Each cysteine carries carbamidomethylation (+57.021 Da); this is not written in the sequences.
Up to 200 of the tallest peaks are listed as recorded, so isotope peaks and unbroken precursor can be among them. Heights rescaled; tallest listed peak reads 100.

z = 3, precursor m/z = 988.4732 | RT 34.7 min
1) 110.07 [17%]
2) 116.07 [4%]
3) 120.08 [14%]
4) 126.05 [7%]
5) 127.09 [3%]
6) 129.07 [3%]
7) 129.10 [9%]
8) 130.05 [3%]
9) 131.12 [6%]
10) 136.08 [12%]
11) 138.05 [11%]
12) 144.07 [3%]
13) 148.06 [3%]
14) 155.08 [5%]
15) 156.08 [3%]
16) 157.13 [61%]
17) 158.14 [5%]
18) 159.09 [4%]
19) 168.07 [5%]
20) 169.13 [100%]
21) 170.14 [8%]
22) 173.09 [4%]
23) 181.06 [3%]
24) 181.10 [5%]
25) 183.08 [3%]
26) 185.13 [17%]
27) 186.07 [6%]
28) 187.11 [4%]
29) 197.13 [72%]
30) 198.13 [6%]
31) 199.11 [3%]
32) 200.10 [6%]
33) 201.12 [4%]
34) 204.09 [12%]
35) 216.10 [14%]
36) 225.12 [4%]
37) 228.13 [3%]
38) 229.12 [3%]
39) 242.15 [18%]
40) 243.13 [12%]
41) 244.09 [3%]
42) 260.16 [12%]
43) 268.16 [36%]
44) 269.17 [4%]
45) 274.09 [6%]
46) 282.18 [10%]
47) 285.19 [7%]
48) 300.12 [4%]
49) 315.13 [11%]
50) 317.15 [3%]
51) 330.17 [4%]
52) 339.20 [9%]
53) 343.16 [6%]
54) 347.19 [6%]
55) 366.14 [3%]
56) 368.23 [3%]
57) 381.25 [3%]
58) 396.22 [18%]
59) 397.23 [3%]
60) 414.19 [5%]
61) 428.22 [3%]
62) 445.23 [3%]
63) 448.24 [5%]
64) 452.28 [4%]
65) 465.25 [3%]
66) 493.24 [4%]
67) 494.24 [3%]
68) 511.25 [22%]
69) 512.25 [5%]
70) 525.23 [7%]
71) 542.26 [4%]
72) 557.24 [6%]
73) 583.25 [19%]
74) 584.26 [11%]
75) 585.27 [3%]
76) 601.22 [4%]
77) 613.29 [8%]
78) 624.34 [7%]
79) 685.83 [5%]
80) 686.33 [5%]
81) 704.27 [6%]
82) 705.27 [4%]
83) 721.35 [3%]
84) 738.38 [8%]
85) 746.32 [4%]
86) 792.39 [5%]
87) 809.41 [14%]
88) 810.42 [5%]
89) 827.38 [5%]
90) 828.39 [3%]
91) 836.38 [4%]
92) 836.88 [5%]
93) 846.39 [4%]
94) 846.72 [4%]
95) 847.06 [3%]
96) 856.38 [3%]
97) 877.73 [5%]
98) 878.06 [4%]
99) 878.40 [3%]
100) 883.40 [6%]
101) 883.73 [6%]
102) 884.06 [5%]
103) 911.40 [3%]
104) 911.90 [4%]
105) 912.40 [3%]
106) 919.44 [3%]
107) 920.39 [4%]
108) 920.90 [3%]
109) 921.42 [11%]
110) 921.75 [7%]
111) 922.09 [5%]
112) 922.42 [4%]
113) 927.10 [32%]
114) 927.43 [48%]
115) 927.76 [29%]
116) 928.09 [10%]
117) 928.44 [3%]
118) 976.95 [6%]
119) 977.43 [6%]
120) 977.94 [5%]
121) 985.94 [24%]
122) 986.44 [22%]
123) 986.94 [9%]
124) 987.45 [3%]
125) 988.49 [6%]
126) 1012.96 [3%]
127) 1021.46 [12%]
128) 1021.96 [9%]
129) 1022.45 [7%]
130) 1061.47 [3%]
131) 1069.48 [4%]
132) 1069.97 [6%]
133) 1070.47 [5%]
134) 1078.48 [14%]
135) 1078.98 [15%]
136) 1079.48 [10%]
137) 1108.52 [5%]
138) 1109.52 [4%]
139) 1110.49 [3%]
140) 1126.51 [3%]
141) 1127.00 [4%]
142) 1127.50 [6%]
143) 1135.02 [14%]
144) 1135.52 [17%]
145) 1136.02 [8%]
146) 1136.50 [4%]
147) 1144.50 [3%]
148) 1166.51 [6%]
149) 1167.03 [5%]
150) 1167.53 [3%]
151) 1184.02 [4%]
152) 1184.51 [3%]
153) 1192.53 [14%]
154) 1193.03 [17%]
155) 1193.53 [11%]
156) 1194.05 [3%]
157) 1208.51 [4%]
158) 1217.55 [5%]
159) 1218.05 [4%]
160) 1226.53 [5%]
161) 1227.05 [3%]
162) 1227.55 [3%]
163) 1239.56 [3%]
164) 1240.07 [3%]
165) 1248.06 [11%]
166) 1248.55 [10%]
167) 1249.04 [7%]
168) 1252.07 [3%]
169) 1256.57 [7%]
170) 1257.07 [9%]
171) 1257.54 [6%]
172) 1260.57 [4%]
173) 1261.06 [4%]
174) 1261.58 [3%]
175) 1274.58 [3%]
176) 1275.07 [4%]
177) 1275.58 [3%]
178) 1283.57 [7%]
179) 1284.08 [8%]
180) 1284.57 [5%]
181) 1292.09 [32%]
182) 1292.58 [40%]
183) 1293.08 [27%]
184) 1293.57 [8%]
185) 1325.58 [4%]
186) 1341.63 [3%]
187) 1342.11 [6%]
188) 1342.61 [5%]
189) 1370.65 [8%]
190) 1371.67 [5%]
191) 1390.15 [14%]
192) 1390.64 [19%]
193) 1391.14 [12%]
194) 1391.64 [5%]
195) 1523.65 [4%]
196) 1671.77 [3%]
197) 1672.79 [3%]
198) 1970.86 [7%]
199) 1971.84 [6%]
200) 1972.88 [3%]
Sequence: AIPVAQDLNAPSDWDSRGKDSYETSQL [99%]
Modifications: none
Chemical formula: C127H195N35O47
Calculated mass: 2962.3945 Da
Cleavages seen: 15 of 26
Source protein: Osteopontin (SPP1, P10451)
Observed mass: 2962.398 Da
Stretches of unproven order: A1-I2, P11-D13, W14-D15, S16-D20, S21-E23, Q26-L27
Peaks accounted for: 157.13 is a2, 927.43 is y25 3+ 13C, 1292.58 is y23 2+ 13C, 268.16 is internal-PVA, 1292.09 is y23 2+, 927.10 is y25 3+, 927.76 is y25 3+ 13C2, 1293.08 is y23 2+ 13C2, 985.94 is y17 2+, 986.44 is y17 2+ 13C, 511.25 is internal-PVAQD, 1390.64 is y25 2+ 13C, 242.15 is y2-H2O, 396.22 is internal-PVAQ, 1193.03 is y21 2+ 13C, 185.13 is b2, 1135.52 is y20 2+ 13C, 1078.98 is y19 2+ 13C, 1192.53 is y21 2+, 1078.48 is y19 2+, 1390.15 is y25 2+, 1135.02 is y20 2+, 136.08 is Y immonium, 1021.46 is y18 2+, 243.13 is y2-NH3, 1391.14 is y25 2+ 13C2, 260.16 is y2, 1193.53 is y21 2+ 13C2, 1248.06 is y22-NH3 2+, 315.13 is internal-AQD, 928.09 is y25 3+ 13C3, 1248.55 is y22-NH3 2+ 13C, 282.18 is b3, 1079.48 is y19 2+ 13C2, 1257.07 is y22 2+ 13C, 1021.96 is y18 2+ 13C, 986.94 is y17 2+ 13C2, 1370.65 is y12, 1136.02 is y20 2+ 13C2, 1284.08 is y23-NH3 2+ 13C, 624.34 is internal-PVAQDL, 1283.57 is y23-NH3 2+, 1256.57 is y22 2+, 1970.86 is y17, 1022.45 is y18 2+ 13C2, 1249.04 is y22-NH3 2+ 13C2, 347.19 is y3, 977.43 is y17-NH3 2+, 1127.50 is y20-NH3 2+ 13C2, 1069.97 is y19-H2O 2+ 13C, 343.16 is internal-DLN, 1391.64 is y25 2+ 13C3, 836.88 is y14 2+ 13C, 977.94 is y17-NH3 2+ 13C, 827.38 is y7, 685.83 is y12 2+, 414.19 is internal-VAQD, 512.25 is internal-PVAQD 13C, 448.24 is y4, 686.33 is y12 2+ 13C, 1070.47 is y19-H2O 2+ 13C2, 158.14 is a2 13C, 1371.67 is y12 13C, 330.17 is y3-NH3, 159.09 is W immonium, 452.28 is b5, 836.38 is y14 2+, 1069.48 is y19-H2O 2+, 300.12 is internal-PSD, 601.22 is internal-PSDWD, 269.17 is internal-PVA 13C, 1184.02 is y21-NH3 2+, 1127.00 is y20-NH3 2+ 13C, 397.23 is internal-PVAQ 13C, 1671.77 is y14, 1110.49 is y10-NH3, 381.25 is b4, 1126.51 is y20-NH3 2+, 317.15 is internal-TSQ, 428.22 is internal-AQDL, 828.39 is y7 13C

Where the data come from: Origin (species): Homo sapiens. The sample: material: urine; clinical group: healthy; extract: endogenous peptide fraction (ultrafiltrate); fraction: fraction 7-9; method: LC-MS/MS, Q Exactive. The fragmentation method was HCD.